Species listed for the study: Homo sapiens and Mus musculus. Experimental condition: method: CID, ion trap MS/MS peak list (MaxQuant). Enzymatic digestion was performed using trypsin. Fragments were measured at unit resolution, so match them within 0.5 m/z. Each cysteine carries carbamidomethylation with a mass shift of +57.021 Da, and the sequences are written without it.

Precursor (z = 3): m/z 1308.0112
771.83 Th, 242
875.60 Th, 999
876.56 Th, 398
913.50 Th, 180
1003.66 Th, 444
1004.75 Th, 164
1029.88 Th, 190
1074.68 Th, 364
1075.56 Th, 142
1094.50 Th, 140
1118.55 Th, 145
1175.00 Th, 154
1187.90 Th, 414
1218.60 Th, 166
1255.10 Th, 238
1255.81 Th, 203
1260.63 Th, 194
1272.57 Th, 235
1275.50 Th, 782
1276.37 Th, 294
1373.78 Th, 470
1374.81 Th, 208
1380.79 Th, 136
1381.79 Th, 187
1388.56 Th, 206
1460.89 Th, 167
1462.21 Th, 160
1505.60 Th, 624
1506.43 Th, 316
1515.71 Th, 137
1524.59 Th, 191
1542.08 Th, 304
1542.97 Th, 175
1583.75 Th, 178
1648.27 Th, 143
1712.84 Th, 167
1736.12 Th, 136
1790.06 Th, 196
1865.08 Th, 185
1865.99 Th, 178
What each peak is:
ion	m/z
y7	875.60
y8	1003.66
y9	1074.68
y10	1187.90
y14	1542.08
y20²⁺	1029.88
y21²⁺	1094.50
y23²⁺	1218.60
y24²⁺	1275.50
y26²⁺	1388.56
y27²⁺	1462.21
y28²⁺	1505.60
y30²⁺	1583.75
y31²⁺	1648.27
y32²⁺	1712.84
b8	913.50
b11	1260.63
b12	1373.78
b16	1865.08
b29²⁺	1524.59
y7+i	876.56
y8+i	1004.75
y9+i	1075.56
b12+i	1374.81
y14+i	1542.97
b16+i	1865.99
Likeliest peptide: DVLK(+43.01)EEGVSFLINTFEGGGCGQPSGILAQPTLLYLR
Match probability: 25%
Also possible: (+43.01)-DVLKEEGVSFLINTFEGGGCGQPSGILAQPTLLYLR (confidence 10%)
The fragments leave the site open.
Measured neutral mass: 3921.012 Da